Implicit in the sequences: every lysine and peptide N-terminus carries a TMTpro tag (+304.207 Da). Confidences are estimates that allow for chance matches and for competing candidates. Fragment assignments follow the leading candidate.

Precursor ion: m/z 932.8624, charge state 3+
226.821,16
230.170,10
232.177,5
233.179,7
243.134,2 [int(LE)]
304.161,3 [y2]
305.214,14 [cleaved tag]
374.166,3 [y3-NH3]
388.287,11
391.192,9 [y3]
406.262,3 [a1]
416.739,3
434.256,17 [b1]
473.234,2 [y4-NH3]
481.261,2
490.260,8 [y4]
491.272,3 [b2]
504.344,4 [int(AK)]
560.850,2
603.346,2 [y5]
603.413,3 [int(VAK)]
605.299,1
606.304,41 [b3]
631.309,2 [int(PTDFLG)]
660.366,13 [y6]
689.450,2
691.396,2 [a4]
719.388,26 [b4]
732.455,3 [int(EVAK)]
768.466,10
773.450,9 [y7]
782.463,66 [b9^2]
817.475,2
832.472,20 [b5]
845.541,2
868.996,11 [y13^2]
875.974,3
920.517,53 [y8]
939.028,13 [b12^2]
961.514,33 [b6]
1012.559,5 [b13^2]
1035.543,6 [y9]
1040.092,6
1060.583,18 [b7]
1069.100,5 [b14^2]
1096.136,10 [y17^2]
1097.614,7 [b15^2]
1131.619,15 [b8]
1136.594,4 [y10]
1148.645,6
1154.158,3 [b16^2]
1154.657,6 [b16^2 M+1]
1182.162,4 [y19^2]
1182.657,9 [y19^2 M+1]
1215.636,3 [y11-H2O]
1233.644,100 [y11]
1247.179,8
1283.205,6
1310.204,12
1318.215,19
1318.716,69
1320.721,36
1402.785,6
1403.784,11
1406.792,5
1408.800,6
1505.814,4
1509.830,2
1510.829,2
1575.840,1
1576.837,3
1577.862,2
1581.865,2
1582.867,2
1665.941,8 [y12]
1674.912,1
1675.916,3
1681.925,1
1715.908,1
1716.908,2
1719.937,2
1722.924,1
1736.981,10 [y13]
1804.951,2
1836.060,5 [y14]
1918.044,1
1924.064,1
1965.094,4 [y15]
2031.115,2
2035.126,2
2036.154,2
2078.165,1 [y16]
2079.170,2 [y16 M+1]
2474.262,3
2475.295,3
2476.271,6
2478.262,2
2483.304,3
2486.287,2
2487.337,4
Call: EGDILEVAKPTDFLGIVSER (99%)
Monoisotopic mass: 2795.5566 Da; Precursor error: +3.1 ppm; Cleavages seen: 18 of 19; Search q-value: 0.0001; Species: Bdellovibrio bacteriovorus; Precursor neutral mass: 2795.565 Da; Residues the ladder does not order: E19-R20

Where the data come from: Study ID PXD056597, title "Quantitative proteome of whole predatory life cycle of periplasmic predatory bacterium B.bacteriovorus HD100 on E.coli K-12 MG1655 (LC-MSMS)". The specimen is from Bdellovibrio bacteriovorus HD100. Sample conditions: strain: HD100 and K-12 MG1655; material: cell pellet; genotype: wild type; medium: Ca/HEPES buffer. Proteins were digested with trypsin. The instrument was Orbitrap Fusion Lumos.